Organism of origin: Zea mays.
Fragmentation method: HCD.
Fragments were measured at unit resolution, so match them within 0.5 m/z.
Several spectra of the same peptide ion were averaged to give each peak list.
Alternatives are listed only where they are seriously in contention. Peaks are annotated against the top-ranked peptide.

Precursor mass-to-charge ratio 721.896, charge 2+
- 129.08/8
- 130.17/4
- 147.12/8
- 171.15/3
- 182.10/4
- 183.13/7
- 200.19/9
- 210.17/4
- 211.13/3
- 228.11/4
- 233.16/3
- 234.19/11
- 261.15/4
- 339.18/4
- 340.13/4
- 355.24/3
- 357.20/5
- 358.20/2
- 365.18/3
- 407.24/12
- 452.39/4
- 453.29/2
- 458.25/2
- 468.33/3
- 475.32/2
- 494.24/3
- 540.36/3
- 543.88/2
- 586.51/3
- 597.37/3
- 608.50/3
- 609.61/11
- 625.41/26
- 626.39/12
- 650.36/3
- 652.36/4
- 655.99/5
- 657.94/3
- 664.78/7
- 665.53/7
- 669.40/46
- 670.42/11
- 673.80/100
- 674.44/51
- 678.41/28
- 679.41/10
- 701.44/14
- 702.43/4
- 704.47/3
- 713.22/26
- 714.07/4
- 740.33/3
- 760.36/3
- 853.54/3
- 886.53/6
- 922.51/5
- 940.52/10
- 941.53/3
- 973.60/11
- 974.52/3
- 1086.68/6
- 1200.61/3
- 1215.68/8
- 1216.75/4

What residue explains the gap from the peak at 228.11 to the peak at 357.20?
Delta = 129.09; match: glutamate (E) (residue mass 129.04).

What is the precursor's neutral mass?
The calculation (m/z − 1.00728) × 2 returns 1441.777 Da.

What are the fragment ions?
147.12 → y1 +K
234.19 → y2 +S
475.32 → y4 +QI
701.44 → y6 +PE
886.53 → y8 +GK
973.60 → y9 +S
1086.68 → y10 +L
543.88 → y10^2
1215.68 → y11 +E
608.50 → y11^2
657.94 → y12^2 +V
228.11 → b2 +QV
357.20 → b3 +E
129.08 → y1-18
458.25 → y4-17
210.17 → b2-18
339.18 → b3-18
452.39 → b4-18
540.36 → b5-17
597.37 → b6-17
200.19 → a2
940.52 → a9
713.22 → p-18^2
702.43 → y6+i
974.52 → y9+i
1216.75 → y11+i

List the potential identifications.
{"QVELSGKPEQISK": "99%"}

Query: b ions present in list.
b2 and b3.

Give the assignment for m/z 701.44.
Identity of m/z 701.44: y6 - the last 6 residues (PEQISK), charge 1+.